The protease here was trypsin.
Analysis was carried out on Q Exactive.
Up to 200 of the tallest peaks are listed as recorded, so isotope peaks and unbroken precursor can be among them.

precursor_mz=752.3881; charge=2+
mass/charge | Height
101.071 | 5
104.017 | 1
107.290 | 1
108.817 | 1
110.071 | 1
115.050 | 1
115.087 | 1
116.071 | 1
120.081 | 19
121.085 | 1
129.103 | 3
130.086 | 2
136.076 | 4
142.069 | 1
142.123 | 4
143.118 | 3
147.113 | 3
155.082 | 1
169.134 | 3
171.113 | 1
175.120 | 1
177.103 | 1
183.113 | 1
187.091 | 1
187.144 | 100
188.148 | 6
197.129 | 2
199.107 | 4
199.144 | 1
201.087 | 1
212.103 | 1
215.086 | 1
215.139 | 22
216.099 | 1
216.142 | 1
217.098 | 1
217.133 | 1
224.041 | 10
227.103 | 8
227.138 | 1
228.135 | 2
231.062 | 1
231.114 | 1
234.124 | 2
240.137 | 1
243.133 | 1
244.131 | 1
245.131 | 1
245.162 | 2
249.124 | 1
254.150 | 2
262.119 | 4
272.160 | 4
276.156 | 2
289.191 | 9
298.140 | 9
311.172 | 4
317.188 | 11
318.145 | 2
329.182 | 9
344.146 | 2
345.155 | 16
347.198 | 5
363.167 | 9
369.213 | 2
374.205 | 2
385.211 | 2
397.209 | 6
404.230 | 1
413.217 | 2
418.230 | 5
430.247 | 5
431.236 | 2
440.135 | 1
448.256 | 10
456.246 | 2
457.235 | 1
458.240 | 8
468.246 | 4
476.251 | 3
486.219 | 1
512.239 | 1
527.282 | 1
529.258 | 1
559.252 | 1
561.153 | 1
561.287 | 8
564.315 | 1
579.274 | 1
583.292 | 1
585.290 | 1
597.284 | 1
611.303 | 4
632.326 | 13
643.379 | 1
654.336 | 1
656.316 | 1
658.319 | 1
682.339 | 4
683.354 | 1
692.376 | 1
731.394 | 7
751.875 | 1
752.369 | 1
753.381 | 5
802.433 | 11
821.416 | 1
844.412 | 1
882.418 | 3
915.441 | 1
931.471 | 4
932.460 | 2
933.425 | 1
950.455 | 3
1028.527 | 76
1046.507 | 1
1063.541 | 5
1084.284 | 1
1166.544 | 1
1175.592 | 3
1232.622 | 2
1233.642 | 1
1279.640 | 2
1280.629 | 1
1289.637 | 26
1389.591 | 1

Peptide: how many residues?
Its length is 15 residues.

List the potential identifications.
TIGGFPEAVAE(me)AAEK, probability 90%

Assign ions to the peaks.
147.113 y1, 276.156 y2, 418.230 y4, 561.287 y5, 632.326 y6, 731.394 y7, 802.433 y8, 931.471 y9, 1028.527 y10, 1175.592 y11, 1232.622 y12, 1289.637 y13, 215.139 b2, 272.160 b3, 329.182 b4, 476.251 b5, 129.103 y1-H2O, 130.086 y1-NH3, 457.235 y9-H2O^2, 197.129 b2-H2O, 254.150 b3-H2O, 311.172 b4-H2O, 458.240 b5-H2O, 187.144 a2, 448.256 a5, 115.050 int(GG), 143.118 int(IG-CO), 171.113 int(IG), 199.107 int(PE-CO), 201.087 int(EA), 227.103 int(PE), 228.135 int(IGG), 262.119 int(GGF), 298.140 int(PEA), 385.211 int(AVAE(me)), 397.209 int(PEAV), 468.246 int(PEAVA), 611.303 int(PEAVAE(me)), 120.081 Imm-F, 121.085 Imm-F+i, 188.148 a2+i, 216.142 b2+i